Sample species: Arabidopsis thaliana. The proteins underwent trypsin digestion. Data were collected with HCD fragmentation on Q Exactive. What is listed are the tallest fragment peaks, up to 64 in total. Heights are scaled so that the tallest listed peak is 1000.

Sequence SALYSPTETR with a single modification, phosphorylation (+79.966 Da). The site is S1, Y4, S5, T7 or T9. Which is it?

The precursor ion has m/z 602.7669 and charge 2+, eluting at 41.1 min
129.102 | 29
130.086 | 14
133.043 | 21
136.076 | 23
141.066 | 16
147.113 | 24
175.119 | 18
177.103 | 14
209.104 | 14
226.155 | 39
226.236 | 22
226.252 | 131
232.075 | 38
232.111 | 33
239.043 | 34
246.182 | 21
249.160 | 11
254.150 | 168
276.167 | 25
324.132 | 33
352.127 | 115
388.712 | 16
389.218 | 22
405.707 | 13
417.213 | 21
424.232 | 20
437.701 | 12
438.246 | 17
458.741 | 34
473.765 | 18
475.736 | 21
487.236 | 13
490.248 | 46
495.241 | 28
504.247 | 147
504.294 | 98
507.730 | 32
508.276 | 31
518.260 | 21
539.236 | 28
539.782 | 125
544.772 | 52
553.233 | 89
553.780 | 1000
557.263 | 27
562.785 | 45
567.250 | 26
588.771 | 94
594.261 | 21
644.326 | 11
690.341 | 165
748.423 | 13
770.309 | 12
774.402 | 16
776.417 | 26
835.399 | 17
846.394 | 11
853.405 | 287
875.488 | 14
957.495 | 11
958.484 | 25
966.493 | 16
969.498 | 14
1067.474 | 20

Answer: S1 (S[Phospho]ALYSPTETR). S1 accounts for b2 at 239.043, b3 at 352.127 and y7 at 853.405, which Y4 cannot do. Judged by b3 at 352.127, y6 at 690.341 and y7 at 853.405, the fit is to S1 and not to S5. For b3 at 352.127, y6 at 690.341 and y7 at 853.405, S1 gives a match and placement on T7 gives none.

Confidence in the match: 99%
Marked peaks:
136.076: imm(Y)
141.066: b2-H3PO4
175.119: y1
239.043: b2
254.150: b3-H3PO4
276.167: y2
324.132: a3
352.127: b3
417.213: b4-H3PO4
504.247: b5-H3PO4
553.780: prec-H3PO4++
690.341: y6
835.399: y7-H2O
853.405: y7
966.493: y8